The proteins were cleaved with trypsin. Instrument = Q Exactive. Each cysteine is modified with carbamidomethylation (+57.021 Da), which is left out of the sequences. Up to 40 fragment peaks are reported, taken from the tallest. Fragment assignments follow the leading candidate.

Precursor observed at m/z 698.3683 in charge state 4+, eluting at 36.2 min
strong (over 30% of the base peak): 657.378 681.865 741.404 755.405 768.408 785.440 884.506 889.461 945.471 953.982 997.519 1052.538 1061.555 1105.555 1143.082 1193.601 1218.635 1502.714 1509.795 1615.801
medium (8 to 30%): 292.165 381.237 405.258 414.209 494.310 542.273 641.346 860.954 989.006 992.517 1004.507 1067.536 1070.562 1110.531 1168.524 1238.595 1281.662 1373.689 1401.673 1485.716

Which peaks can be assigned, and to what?
ion	m/z
y(4)	494.310
y(5) +Y	657.378
y(6) +Q	785.440
y(7) +V	884.506
y(9) +GE	1070.562
y(11) +PN	1281.662
y(16)^2	997.519
y(17)^2 +Q	1061.555
y(18)^2 +Y	1143.082
y(19)^2 +T	1193.601
b(2) +YK	292.165
b(10)^2	681.865
b(11) +F	1509.795
b(11)^2	755.405
b(13)^2 +PN	860.954
b(14)^2 +G	889.461
b(15)^2 +E	953.982
b(17)^2 +VQ	1067.536
y(6)-NH3	768.408
y(9)-H2O	1052.538
y(16)-NH3^2	989.006
b(15)-NH3^2	945.471
int. QYLH	542.273

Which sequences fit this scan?
YKITYQFYRVFPNGEVQYLHPK (0.99)

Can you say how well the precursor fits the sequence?
The expected m/z is 698.3655, making the error +4.0 ppm.

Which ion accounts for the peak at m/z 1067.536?
m/z 1067.536: b(17)^2, the first 17 residues (YKITYQFYRVFPNGEVQ), charge 2+.

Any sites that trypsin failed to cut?
Cleavage was missed after K2 and R9, for a total of 2.

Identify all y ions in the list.
y4, y5, y6, y7, y9, y11, y16, y17, y18 and y19.